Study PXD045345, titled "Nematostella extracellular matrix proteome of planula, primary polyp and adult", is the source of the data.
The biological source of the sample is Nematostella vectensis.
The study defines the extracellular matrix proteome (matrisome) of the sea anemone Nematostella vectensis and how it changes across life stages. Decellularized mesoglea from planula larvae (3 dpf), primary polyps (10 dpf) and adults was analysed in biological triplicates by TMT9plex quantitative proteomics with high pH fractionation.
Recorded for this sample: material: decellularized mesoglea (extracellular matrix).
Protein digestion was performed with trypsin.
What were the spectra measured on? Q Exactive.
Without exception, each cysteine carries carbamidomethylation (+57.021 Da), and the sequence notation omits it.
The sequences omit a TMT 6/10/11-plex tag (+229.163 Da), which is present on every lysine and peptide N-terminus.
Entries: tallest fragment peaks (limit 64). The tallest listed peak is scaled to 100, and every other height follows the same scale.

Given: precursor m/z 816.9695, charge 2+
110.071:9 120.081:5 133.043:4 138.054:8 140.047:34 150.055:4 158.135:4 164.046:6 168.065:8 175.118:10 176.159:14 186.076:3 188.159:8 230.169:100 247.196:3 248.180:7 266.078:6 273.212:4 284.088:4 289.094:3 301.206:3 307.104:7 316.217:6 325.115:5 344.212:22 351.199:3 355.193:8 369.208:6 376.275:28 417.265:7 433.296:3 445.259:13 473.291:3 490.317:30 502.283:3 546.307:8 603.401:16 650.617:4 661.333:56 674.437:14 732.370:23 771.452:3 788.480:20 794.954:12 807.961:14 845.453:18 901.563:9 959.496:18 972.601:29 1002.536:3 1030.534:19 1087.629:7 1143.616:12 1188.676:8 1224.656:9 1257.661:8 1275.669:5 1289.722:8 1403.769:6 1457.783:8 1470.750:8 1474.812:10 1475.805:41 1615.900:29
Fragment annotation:
mz,ion
230.169,tag ion
316.217,a1
344.212,b1
376.275,y1
417.265,a2
445.259,b2
473.291,y2-17
490.317,y2
546.307,b3
603.401,y3
661.333,b4
674.437,y4
732.370,b5
771.452,y5-17
788.480,y5
807.961,prec-18(2+)
845.453,b6
901.563,y6
959.496,b7
972.601,y7
1002.536,a8
1030.534,b8
1087.629,y8
1143.616,b9
1188.676,y9
1257.661,b10
1289.722,y10
Top hit: NTTDALNALNK
Match confidence: near certain
Modified residues: only the fixed ones
Formula: C64[13C]8H123N17[15N]2O23
Theoretical neutral mass: 1631.9248 Da
Error: -0.2 ppm
Matched intensity: 62%
Residues whose order the peaks leave open: none